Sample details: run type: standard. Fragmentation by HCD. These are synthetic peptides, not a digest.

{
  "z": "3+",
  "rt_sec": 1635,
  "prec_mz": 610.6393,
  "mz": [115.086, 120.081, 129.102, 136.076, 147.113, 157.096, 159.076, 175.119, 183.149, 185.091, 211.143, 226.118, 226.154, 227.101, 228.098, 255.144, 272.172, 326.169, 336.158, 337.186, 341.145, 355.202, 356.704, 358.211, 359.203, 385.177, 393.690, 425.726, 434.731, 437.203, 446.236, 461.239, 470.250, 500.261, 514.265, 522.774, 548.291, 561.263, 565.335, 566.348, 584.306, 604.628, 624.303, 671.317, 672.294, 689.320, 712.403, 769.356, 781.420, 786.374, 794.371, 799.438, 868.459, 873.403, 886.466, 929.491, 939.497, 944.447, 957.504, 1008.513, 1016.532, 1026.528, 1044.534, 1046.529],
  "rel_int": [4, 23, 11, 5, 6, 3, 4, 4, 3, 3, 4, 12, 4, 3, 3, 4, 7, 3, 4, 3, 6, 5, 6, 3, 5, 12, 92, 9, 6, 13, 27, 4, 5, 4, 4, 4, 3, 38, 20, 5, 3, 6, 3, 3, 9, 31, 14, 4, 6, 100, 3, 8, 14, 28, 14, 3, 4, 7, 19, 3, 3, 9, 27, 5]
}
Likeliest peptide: PEKPLFSSASPQDSSPR - 0.99
Modified residues: none
Theoretical neutral mass: 1828.8955 Da
Precursor error: +0.3 ppm
Share of listed intensity explained: 88%
Backbone bonds with an ion: 14 of 16
Observed mass: 1828.896 Da
Ions assigned: 120.081: immonium F, 157.096: int(SP-CO), 159.076: int(SA), 175.119: y1, 183.149: int(PL-CO), 185.091: int(SP), 211.143: int(PL), 226.118: int(PQ), 226.154: int(KP), 227.101: b2, 255.144: y2-NH3, 272.172: y2, 336.158: y6-H2O^2, 337.186: b3-H2O, 341.145: int(PQD), 355.202: b3, 356.704: b6^2, 358.211: int(PLF), 359.203: y3, 385.177: y7-NH3^2, 393.690: y7^2, 434.731: b8-H2O^2, 437.203: y8^2, 446.236: y4, 470.250: b9-H2O^2, 514.265: b10-NH3^2, 522.774: b10^2, 561.263: y5, 565.335: b5, 604.628: parent-H2O^3, 671.317: y6-H2O, 672.294: y6-NH3, 689.320: y6, 712.403: b6, 769.356: y7-NH3, 781.420: b7-H2O, 786.374: y7, 799.438: b7, 868.459: b8-H2O, 873.403: y8, 886.466: b8, 939.497: b9-H2O, 944.447: y9, 957.504: b9, 1026.528: b10-H2O, 1044.534: b10